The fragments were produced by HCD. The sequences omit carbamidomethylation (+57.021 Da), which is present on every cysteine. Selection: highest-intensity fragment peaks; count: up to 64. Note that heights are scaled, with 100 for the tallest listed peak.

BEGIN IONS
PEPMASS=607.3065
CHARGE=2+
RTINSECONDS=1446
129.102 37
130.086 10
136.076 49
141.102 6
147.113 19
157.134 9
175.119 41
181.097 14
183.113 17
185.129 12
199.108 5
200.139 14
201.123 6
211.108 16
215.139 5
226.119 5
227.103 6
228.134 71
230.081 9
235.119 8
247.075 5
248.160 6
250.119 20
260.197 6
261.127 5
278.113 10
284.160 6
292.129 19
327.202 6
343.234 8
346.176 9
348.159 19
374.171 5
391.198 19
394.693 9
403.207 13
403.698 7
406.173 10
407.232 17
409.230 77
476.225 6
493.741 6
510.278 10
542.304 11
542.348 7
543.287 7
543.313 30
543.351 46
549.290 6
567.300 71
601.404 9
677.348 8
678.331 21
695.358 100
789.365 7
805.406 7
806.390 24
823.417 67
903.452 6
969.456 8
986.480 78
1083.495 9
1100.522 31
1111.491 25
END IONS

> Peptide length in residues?
Its length is 10 residues.

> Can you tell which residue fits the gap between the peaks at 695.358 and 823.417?
A gap of 128.059 fits glutamine (Q), residue mass 128.059.

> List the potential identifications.
  INYQQGTPHR (0.99)

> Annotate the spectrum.
mz,ion
136.08,imm Y
175.12,y1
181.10,int(TP-18)
199.11,int(TP)
200.14,a2
211.11,b2-17
228.13,b2
235.12,int(PH)
250.12,int(NY-28)
278.11,int(NY)
292.13,int(YQ)
374.17,b3-17
391.20,b3
403.21,y7-18^2
403.70,y7-17^2
406.17,int(NYQ)
409.23,y3
493.74,y8^2
510.28,y4
549.29,y5-18
567.30,y5
677.35,y6-18
678.33,y6-17
695.36,y6
805.41,y7-18
806.39,y7-17
823.42,y7
969.46,y8-17
986.48,y8
1083.50,y9-17
1100.52,y9